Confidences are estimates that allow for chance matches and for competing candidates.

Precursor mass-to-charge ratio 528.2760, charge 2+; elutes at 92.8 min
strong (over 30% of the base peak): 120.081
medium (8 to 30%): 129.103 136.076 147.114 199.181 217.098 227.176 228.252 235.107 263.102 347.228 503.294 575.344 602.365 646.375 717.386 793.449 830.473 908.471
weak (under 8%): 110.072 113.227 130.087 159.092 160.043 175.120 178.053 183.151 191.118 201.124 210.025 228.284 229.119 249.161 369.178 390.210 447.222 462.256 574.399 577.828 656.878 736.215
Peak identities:
147.114 → y1
347.228 → y3
462.256 → y4
575.344 → y5
646.375 → y6
793.449 → y7
908.471 → y8
263.102 → b2
129.103 → y1-H2O
130.087 → y1-NH3
235.107 → a2
201.124 → internal SL
229.119 → internal LD
447.222 → internal DFAL
120.081 → imm F
Sequence: FDFALDSLK
ID confidence: 0.99
Formula: C50H74N10O15
Calculated monoisotopic mass: 1054.5335 Da
Error: +3.7 ppm
Share of listed intensity explained: 53%
Cleavages seen: 7 of 8
Measured neutral mass: 1054.537 Da
Order not fixed by the main ion series: S7-L8

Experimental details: This sample is of Temnothorax nylanderi origin. The protease here was trypsin. Which instrument and fragmentation? Q Exactive HF and HCD.